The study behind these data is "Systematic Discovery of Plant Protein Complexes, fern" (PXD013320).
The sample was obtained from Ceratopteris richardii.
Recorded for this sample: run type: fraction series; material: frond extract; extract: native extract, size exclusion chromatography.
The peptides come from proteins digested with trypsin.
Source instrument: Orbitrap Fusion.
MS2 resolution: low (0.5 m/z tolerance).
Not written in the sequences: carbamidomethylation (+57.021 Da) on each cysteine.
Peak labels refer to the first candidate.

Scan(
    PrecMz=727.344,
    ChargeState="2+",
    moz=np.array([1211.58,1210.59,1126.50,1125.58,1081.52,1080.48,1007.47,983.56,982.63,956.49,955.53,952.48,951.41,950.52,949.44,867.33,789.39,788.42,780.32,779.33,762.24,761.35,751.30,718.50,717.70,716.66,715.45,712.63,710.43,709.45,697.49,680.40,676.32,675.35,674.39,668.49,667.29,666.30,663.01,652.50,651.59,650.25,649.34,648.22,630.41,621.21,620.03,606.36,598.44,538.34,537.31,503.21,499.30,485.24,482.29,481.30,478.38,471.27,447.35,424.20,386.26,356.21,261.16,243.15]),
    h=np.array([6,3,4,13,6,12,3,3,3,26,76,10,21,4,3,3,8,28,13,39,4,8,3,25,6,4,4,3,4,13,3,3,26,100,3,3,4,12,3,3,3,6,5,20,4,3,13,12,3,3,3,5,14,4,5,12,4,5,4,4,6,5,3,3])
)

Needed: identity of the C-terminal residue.
R, arginine.

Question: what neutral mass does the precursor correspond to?
1452.673 Da, where the mass equals 2 times (m/z − 1.00728).

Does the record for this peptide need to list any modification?
No, there is none to report.

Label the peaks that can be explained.
447.35: y5; 675.35: y7; 788.42: y8; 951.41: y9; 1080.48: y10; 1211.58: y11; 606.36: y11 2+; 663.01: y12 2+; 243.15: b2; 503.21: b4; 666.30: b5; 779.33: b6; 1007.47: b8; 356.21: b3-H2O; 485.24: b4-H2O; 648.22: b5-H2O; 761.35: b6-H2O; 718.50: p-H2O 2+; 649.34: b5-H2O isotope; 667.29: b5 isotope; 676.32: y7 isotope; 762.24: b6-H2O isotope; 780.32: b6 isotope; 789.39: y8 isotope; 952.48: y9 isotope; 1081.52: y10 isotope

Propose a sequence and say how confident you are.
ELMEYLPMGGSAR (99%)